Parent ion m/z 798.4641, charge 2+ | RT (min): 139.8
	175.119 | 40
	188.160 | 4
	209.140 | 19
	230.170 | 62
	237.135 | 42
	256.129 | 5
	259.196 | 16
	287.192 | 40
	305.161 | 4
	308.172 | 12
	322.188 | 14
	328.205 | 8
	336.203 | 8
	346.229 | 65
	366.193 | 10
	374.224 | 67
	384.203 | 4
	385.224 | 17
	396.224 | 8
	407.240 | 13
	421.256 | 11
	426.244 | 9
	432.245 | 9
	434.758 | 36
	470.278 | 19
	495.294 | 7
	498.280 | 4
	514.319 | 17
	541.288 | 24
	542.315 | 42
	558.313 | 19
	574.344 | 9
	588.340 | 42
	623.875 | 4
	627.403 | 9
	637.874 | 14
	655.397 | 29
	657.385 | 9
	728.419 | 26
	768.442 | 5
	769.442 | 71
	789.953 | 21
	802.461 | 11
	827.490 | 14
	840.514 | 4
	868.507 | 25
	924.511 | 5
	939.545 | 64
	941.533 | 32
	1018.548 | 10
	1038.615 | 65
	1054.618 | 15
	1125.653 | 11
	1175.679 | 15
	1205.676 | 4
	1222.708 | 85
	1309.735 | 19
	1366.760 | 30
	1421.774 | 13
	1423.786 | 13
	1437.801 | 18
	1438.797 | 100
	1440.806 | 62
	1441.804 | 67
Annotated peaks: 175.12 is y1, 322.19 is y2, 421.26 is y3, 558.31 is y4, 657.39 is y5, 728.42 is y6, 827.49 is y7, 941.53 is y8, 1054.62 is y9, 1125.65 is y10, 1222.71 is y11, 1309.74 is y12, 287.19 is b1, 374.22 is b2, 542.32 is b4, 655.40 is b5, 769.44 is b6, 868.51 is b7, 939.55 is b8, 1038.62 is b9, 1175.68 is b10, 588.34 is b10^2, 637.87 is b11^2, 305.16 is y2-17, 541.29 is y4-17, 924.51 is y8-17, 1205.68 is y11-17, 259.20 is a1, 346.23 is a2, 514.32 is a4, 627.40 is a5, 840.51 is a7, 789.95 is prec-17^2, 209.14 is internal VH-28, 237.14 is internal VH, 256.13 is internal SPA, 308.17 is internal AVH, 336.20 is internal VHV, 384.20 is internal HVF, 396.22 is internal PAIN, 407.24 is internal VAVH, 495.29 is internal PAINV, 230.17 is tag ion
Sequence: (+229.16)-GSPAINVAVHVFR
P(correct): 99%
Formula: C70[13C]4H119N20[15N]O18; Theoretical neutral mass: 1594.9147 Da; Matched intensity: 71%; Cleavages seen: 12 of 12; Source protein: Transthyretin (TTR, P02766); Organism: Homo sapiens; Order not shown by the fragments: none

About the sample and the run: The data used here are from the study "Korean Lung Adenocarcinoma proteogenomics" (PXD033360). The sample under study is from Homo sapiens. Sample details: material: lung tissue; clinical group: never-smoker lung adenocarcinoma without EGFR or ALK alteration; extract: tryptic peptides, high-pH reversed-phase fraction, global proteome; fraction: 12. The proteins had been digested by trypsin. The mass spectrometer used was Q Exactive, with HCD as the fragmentation method.